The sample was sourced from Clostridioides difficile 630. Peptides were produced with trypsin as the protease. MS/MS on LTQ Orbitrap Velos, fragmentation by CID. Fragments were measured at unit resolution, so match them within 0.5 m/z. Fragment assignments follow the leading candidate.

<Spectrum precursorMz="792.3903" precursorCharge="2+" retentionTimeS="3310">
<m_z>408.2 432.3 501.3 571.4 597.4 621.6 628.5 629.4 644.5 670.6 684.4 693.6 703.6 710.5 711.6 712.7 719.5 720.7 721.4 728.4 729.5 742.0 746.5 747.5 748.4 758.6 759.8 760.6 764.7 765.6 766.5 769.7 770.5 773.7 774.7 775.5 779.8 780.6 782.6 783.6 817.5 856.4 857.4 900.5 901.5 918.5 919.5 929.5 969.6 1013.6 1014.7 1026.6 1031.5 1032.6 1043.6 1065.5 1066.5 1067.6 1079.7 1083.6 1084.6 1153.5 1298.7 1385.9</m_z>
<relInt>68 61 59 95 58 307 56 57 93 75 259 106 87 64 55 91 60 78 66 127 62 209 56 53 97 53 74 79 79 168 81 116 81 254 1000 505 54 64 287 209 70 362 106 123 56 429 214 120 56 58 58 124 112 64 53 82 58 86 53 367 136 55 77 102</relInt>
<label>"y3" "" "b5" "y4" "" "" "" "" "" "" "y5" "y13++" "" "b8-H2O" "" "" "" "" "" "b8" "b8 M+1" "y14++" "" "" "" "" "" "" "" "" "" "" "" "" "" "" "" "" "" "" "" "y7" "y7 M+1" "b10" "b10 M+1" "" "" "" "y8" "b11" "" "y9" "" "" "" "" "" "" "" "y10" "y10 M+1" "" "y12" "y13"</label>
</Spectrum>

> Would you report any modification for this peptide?
No.

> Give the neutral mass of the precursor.
1582.766 Da, the result of (m/z minus 1.00728) times 2.

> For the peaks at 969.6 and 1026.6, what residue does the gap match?
A difference of 57.0 is observed; it matches glycine (G), residue mass 57.0.

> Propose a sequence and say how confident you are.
{"TPSSQGGIGDLYNFK": 0.99}

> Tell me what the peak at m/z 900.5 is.
m/z: 900.5 | Ion: b10 | Description: the first 10 residues (TPSSQGGIGD), charge 1+

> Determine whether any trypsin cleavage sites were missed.
No.

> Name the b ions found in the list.
b5, b8, b10 and b11.